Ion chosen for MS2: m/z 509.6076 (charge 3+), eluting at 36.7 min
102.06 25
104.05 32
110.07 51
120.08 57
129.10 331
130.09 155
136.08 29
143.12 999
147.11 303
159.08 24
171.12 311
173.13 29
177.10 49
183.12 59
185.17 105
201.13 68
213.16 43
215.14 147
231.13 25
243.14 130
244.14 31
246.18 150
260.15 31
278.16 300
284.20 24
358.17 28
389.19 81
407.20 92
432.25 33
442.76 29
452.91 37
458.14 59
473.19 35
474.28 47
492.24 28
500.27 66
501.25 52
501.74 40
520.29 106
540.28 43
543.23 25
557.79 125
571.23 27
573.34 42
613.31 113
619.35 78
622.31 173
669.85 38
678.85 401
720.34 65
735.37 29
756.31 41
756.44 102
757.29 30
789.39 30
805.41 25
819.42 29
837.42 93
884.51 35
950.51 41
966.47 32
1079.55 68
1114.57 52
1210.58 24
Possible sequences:
1. GLLEDDKHVIEMK - tentative
2. AVLEDDKHVIEMK - tentative
Another sequence also explains some of the peaks.
Observed mass: 1525.801 Da
Marked peaks (best match): 147.11 = y1 | 278.16 = y2 | 407.20 = y3 | 520.29 = y4 | 619.35 = y5 | 884.51 = y7 | 442.76 = y7++ | 500.27 = y8++ | 1114.57 = y9 | 557.79 = y9++ | 622.31 = y10++ | 678.85 = y11++ | 452.91 = y11+++ | 171.12 = b2 | 284.20 = b3 | 129.10 = y1-H2O | 130.09 = y1-NH3 | 260.15 = y2-H2O | 389.19 = y3-H2O | 613.31 = y10-H2O++ | 669.85 = y11-H2O++ | 143.12 = a2 | 185.17 = internal VI-CO | 213.16 = internal VI | 215.14 = internal LE-CO | 243.14 = internal LE | 358.17 = internal LED | 473.19 = internal LEDD | 102.06 = imm E | 104.05 = imm M | 110.07 = imm H

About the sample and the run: Conditions of this sample: material: bacterial cells; medium: meat simulation medium; time: exponential growth phase. Enzyme used for proteolysis: trypsin. MS2 spectra: HCD, acquired on Q Exactive HF-X.